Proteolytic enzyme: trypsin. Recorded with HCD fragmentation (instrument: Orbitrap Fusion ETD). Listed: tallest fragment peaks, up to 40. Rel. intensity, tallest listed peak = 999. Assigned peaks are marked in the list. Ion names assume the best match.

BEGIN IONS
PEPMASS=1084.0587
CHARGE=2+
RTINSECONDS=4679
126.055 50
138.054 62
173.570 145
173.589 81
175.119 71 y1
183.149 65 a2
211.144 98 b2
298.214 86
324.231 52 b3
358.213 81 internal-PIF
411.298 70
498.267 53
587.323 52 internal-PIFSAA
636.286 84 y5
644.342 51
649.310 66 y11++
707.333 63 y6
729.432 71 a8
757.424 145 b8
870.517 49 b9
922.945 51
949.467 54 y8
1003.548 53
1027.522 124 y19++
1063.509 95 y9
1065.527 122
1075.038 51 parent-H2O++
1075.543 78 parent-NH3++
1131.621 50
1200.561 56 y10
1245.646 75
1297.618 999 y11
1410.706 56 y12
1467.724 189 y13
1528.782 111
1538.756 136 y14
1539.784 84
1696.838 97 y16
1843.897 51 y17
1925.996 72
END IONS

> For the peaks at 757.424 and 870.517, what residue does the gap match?
Measured gap 113.093 versus residue mass 113.084: a match to leucine or isoleucine (L/I).

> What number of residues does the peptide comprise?
Number of residues: 20.

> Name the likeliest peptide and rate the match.
IPIFSAAGLPHNEIAAQIC[+45.9877]R
Estimated confidence: 0.99